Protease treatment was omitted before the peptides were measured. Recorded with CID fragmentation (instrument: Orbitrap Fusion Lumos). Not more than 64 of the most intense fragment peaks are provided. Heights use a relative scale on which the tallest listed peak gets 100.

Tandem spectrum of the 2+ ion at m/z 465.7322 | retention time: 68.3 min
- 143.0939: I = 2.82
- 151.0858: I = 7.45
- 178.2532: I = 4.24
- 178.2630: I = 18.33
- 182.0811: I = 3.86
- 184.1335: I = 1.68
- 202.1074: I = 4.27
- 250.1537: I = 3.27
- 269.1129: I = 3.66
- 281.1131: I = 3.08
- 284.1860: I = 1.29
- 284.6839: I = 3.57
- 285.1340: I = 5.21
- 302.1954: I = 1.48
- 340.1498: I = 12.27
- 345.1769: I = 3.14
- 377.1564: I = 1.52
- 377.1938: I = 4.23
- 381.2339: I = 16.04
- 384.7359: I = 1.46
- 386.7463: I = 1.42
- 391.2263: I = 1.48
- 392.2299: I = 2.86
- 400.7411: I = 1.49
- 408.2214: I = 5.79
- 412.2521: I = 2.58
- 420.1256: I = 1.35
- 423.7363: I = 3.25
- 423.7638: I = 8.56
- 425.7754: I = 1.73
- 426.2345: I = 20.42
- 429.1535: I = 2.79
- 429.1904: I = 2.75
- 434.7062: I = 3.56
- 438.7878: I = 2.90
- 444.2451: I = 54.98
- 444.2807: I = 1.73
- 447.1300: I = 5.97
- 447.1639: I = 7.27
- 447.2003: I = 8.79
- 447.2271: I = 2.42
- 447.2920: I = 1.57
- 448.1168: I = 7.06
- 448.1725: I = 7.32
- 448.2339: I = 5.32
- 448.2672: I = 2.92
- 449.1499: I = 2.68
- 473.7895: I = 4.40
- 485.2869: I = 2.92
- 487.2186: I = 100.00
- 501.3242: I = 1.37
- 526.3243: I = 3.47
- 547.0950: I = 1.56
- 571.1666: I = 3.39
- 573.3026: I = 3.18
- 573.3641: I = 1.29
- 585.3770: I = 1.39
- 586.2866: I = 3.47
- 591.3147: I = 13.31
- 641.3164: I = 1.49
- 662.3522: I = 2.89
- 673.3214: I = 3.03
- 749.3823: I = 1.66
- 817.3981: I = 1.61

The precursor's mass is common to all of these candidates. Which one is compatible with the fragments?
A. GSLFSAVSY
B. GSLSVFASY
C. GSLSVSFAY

B (GSLSVFASY).

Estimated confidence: almost certain, 99%
Fragment annotation:
ion	m/z
y1	182.0811
y2	269.1129
y3	340.1498
b4	345.1769
b5-H2O	426.2345
b5	444.2451
y4	487.2186
b6-H2O	573.3026
y5	586.2866
b6	591.3147
b7	662.3522
y6	673.3214
b8	749.3823